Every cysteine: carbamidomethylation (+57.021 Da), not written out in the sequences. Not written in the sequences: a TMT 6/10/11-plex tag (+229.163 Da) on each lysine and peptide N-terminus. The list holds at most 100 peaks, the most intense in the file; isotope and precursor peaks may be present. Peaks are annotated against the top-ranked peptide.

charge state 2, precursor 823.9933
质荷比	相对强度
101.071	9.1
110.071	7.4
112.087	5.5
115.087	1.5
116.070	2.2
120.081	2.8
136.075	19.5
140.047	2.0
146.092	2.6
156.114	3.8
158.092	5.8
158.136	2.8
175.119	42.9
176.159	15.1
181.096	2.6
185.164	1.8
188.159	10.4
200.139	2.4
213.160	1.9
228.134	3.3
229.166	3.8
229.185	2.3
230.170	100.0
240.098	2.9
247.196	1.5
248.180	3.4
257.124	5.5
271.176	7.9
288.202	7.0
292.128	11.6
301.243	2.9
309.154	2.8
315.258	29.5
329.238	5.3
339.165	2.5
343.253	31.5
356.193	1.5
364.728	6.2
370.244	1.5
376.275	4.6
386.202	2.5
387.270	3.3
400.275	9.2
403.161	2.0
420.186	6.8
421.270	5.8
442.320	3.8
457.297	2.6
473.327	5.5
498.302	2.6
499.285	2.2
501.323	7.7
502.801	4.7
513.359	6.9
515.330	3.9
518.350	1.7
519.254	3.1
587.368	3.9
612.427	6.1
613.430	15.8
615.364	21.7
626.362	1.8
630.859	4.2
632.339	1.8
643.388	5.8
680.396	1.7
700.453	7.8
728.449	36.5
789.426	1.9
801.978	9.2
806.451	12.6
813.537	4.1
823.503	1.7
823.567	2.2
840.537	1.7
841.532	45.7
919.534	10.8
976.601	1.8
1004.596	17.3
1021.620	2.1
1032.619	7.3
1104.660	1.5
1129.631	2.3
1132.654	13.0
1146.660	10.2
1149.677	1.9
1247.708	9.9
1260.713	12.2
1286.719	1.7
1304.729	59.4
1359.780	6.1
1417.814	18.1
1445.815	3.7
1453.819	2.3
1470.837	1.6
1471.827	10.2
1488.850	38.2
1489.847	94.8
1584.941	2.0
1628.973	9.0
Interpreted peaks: [(175.12, "y(1)"), (288.20, "y(2)"), (387.27, "y(3)"), (515.33, "y(4)"), (643.39, "y(5)"), (806.45, "y(6)"), (919.53, "y(7)"), (1032.62, "y(8)"), (1146.66, "y(9)"), (1247.71, "y(10)"), (1304.73, "y(11)"), (343.25, "b(1)"), (400.28, "b(2)"), (501.32, "b(3)"), (615.36, "b(4)"), (728.45, "b(5)"), (841.53, "b(6)"), (1004.60, "b(7)"), (1132.65, "b(8)"), (1260.71, "b(9)"), (1359.78, "b(10)"), (158.09, "y(1)-NH3"), (271.18, "y(2)-NH3"), (370.24, "y(3)-NH3"), (498.30, "y(4)-NH3"), (626.36, "y(5)-NH3"), (789.43, "y(6)-NH3"), (1129.63, "y(9)-NH3"), (1286.72, "y(11)-H2O"), (315.26, "a(1)"), (473.33, "a(3)"), (587.37, "a(4)"), (700.45, "a(5)"), (813.54, "a(6)"), (976.60, "a(7)"), (1104.66, "a(8)"), (185.16, "int. VI-CO"), (200.14, "int. NL-CO"), (213.16, "int. VI"), (228.13, "int. NL"), (257.12, "int. QQ"), (292.13, "int. YQ"), (356.19, "int. QQV"), (386.20, "int. GTNL"), (420.19, "int. YQQ"), (519.25, "int. YQQV"), (101.07, "Imm-Q"), (112.09, "Imm-R-NH3"), (136.08, "Imm-Y"), (230.17, "cleaved tag")]
Proposed peptide: IGTNLIYQQVIR (0.99)
Mods: only the fixed ones; Precursor error: +0.1 ppm; Bonds covered: 11 of 11; Source protein: Myosin VIIa (NEMVEDRAFT_v1g122088, A7SKY6)

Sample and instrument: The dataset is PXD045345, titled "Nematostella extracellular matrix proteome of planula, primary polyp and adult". This one is from Nematostella vectensis. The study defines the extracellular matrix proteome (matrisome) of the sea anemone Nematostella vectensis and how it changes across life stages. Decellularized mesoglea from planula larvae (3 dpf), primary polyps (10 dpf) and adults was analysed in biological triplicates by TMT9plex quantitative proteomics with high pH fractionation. Sample conditions: material: decellularized mesoglea (extracellular matrix). Proteins were proteolysed with trypsin. Instrument | Q Exactive.